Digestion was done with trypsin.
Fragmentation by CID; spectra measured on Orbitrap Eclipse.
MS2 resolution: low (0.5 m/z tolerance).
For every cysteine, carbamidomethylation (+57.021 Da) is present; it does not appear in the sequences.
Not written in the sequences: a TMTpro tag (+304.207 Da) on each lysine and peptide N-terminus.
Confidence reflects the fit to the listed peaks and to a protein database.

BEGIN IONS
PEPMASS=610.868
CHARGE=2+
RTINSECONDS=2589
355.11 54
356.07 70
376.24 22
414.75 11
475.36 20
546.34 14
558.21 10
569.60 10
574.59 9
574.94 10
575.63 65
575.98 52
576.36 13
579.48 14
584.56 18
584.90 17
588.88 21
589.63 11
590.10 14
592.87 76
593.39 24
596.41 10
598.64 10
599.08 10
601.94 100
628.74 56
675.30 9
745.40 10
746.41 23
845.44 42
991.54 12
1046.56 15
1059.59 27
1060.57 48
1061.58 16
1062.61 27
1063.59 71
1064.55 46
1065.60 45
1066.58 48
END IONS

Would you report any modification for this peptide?
No.

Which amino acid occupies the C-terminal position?
R, that is, arginine.

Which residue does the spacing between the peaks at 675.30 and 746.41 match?
Spacing 71.11 -> alanine (A), residue mass 71.04.

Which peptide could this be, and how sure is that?
AVAAGATVTR
Match probability: 99%

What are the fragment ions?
{"675.30": "y7", "746.41": "y8", "845.44": "y9", "376.24": "b1", "475.36": "b2", "546.34": "b3", "745.40": "b6", "1046.56": "b9", "601.94": "prec-H2O 2+"}

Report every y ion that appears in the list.
y7, y8 and y9.